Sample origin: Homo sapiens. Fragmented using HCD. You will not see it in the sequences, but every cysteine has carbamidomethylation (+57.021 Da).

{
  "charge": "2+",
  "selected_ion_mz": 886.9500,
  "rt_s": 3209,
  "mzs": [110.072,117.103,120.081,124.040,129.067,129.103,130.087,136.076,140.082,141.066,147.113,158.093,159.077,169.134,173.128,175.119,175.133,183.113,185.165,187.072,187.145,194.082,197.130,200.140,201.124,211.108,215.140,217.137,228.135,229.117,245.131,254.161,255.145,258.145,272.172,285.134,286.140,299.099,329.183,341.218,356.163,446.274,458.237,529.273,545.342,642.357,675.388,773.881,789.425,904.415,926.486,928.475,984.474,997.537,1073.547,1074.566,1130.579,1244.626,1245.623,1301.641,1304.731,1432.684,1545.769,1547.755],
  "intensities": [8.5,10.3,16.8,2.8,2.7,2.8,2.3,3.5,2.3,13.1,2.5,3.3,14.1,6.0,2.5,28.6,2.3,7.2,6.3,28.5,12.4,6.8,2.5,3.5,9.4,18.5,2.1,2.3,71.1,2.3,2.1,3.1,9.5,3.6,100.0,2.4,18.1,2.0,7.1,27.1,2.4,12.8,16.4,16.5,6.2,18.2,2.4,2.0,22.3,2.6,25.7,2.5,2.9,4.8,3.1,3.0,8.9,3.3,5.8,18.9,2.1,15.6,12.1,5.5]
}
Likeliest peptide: VQLMGNGFHFLAGEPR (confident, 99%)
Chemical formula: C80H121N23O21S | Precursor mass error: +1.5 ppm | Matched intensity: 71% | Organism: Homo sapiens | Precursor neutral mass: 1771.885 Da | Residues whose order the peaks leave open: V1-Q2, G5-N6, G13-E14
Assignments:
* 175.119 = y(1)
* 272.172 = y(2)
* 458.237 = y(4)
* 642.357 = y(6)
* 789.425 = y(7)
* 926.486 = y(8)
* 1073.547 = y(9)
* 1130.579 = y(10)
* 1301.641 = y(12)
* 1432.684 = y(13)
* 1545.769 = y(14)
* 228.135 = b(2)
* 341.218 = b(3)
* 984.474 = b(9)
* 1244.626 = b(11)
* 158.093 = y(1)-NH3
* 254.161 = y(2)-H2O
* 255.145 = y(2)-NH3
* 211.108 = b(2)-NH3
* 200.140 = a(2)
* 129.067 = internal AG
* 159.077 = internal GE-CO
* 187.072 = internal GE
* 217.137 = internal LM-CO
* 245.131 = internal LM
* 285.134 = internal FH
* 110.072 = imm. H
* 120.081 = imm. F